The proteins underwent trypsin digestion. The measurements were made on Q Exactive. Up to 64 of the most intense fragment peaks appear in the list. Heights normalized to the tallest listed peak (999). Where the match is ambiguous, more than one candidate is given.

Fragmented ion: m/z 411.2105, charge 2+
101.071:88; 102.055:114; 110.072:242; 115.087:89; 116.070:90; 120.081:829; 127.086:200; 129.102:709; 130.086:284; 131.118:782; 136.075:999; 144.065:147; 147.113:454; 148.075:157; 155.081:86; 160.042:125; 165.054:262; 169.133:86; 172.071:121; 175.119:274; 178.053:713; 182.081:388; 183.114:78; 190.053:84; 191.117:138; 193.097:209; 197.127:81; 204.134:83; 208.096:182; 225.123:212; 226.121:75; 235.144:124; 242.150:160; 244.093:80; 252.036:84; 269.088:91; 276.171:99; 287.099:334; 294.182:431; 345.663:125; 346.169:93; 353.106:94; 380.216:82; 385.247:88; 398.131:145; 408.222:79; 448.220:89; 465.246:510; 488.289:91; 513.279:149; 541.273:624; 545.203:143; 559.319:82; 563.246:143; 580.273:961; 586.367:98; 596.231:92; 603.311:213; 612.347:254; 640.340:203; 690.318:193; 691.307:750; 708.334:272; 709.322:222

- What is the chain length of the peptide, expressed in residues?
  Residue count: 7.

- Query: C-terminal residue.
  Residue: lysine (K).

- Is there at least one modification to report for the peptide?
  No, none to report.

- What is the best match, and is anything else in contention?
  LQDGNFK
Est. probability: 99%
Alternatives: nothing close

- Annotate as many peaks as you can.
  101.071 [imm(Q)], 120.081 [imm(F)], 129.102 [y1-H2O], 130.086 [y1-NH3], 147.113 [y1], 225.123 [b2-NH3], 242.150 [b2], 276.171 [y2-H2O], 287.099 [internal DGN], 294.182 [y2], 345.663 [y6-H2O^2+], 408.222 [y3], 448.220 [y4-NH3], 465.246 [y4], 563.246 [y5-NH3], 580.273 [y5], 690.318 [y6-H2O], 691.307 [y6-NH3], 708.334 [y6]

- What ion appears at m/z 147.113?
  The peak at m/z 147.113 is the ion y1, which here means the last residue (K), charge 1+.

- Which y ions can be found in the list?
  y1, y2, y3, y4, y5 and y6.